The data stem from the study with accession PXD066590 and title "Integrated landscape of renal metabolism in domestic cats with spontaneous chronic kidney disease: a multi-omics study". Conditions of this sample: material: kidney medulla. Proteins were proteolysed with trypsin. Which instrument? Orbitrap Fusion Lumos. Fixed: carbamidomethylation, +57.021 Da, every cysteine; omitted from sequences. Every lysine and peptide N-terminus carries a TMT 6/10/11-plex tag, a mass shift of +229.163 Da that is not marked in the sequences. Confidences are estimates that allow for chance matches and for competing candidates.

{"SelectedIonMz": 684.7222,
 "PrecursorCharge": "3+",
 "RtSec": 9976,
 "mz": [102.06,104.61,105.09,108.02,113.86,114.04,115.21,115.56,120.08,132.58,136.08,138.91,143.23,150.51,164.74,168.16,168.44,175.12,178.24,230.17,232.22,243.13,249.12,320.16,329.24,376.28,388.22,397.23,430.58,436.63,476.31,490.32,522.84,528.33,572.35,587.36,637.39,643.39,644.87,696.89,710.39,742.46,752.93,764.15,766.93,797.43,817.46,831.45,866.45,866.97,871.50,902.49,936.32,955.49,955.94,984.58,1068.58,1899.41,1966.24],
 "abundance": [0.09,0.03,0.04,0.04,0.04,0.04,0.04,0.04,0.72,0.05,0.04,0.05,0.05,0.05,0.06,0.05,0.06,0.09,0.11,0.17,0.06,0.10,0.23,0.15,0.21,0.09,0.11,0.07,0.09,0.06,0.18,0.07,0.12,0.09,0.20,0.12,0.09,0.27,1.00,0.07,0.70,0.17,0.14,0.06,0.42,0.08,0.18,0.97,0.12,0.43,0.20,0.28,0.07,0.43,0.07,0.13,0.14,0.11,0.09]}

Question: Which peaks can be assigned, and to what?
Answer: 175.12 (y1 +R), 572.35 (y5), 643.39 (y6 +A), 742.46 (y7 +V), 871.50 (y8 +E), 984.58 (y9 +L), 490.32 (b2 +IF), 637.39 (b3 +F), 797.43 (b4 +C), 955.49 (b6 +SA), 1068.58 (b7 +L), 866.45 (b5-18), 102.06 (immonium E), 120.08 (immonium F), 230.17 (intact tag)

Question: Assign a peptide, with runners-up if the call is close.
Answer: IFFCSALLEVAGQVLR (firm)

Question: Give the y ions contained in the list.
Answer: y1, y5, y6, y7, y8 and y9.

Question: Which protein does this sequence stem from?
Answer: Intercellular adhesion molecule 1 (ICAM1, A0ABI7Z913), residues 367 to 382.